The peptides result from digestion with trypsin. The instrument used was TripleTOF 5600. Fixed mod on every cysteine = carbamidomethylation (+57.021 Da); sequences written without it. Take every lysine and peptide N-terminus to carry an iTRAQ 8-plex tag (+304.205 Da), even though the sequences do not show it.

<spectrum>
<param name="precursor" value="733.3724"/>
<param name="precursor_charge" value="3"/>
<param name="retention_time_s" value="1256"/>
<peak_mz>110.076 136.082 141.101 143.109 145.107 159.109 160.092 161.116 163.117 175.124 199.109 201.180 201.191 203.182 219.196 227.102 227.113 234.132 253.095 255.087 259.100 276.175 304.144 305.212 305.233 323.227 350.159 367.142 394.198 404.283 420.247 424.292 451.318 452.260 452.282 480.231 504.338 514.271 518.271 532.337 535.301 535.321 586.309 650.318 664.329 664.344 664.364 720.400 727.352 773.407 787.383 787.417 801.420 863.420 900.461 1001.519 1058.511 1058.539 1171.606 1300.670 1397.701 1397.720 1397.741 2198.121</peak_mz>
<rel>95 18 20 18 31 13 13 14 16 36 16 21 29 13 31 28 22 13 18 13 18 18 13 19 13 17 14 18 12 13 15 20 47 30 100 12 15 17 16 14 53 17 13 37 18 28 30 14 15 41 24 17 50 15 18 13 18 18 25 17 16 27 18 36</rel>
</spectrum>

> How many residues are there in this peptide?
It has 16 residues.

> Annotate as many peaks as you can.
535.301	y4+
650.318	y5+
787.383	y6+
394.198	y6++
900.461	y7+
1001.519	y8+
1058.539	y9+
1171.606	y10+
586.309	y10++
1300.670	y11+
1397.720	y12+
452.282	b1+
664.364	b3+
801.420	b4+
514.271	b6++
518.271	y4-NH3+
424.292	a1+
2198.121	precursor+
305.212	tag ion

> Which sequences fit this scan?
FPDHPEIGTLHDNFVR
Est. probability: 99%